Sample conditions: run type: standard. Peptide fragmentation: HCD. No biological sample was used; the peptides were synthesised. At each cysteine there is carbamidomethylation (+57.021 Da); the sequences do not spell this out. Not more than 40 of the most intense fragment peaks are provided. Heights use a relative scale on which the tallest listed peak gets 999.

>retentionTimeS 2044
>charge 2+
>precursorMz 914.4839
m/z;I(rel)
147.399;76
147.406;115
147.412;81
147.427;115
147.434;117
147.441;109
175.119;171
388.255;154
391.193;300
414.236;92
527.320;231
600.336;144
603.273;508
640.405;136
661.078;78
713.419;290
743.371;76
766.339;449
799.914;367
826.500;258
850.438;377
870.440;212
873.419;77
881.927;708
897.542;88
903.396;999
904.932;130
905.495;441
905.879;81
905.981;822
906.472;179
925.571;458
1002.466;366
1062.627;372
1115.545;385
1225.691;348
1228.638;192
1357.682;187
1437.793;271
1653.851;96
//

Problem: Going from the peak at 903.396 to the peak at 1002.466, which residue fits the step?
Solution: Measured gap 99.070 versus residue mass 99.068: a match to valine (V).

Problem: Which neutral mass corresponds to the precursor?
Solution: By the relation M = (m/z − 1.00728) × 2, M is 1826.953 Da.

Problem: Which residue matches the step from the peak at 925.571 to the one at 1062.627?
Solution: That is a gap of 137.056, so it matches histidine (H) (residue mass 137.059).

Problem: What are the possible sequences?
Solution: KTLQEILVHYPDSER - confident

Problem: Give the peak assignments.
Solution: [(175.119, "y1"), (391.193, "y3"), (600.336, "b5"), (603.273, "y5"), (713.419, "b6"), (743.371, "y12(2+)"), (766.339, "y6"), (799.914, "y13(2+)"), (826.500, "b7"), (850.438, "y14(2+)"), (903.396, "y7"), (905.981, "prec-NH3(2+)"), (925.571, "b8"), (1002.466, "y8"), (1062.627, "b9"), (1115.545, "y9"), (1225.691, "b10"), (1228.638, "y10"), (1357.682, "y11"), (1437.793, "b12"), (1653.851, "b14")]

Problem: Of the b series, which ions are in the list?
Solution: b5, b6, b7, b8, b9, b10, b12 and b14.

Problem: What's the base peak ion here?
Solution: m/z 903.396 represents y7, namely the last 7 residues (HYPDSER), charge 1+.

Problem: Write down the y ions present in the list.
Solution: y1, y3, y5, y6, y7, y8, y9, y10, y11, y12, y13 and y14.

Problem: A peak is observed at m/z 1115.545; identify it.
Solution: The peak at m/z 1115.545 comes from y9, that is, the last 9 residues (LVHYPDSER), charge 1+.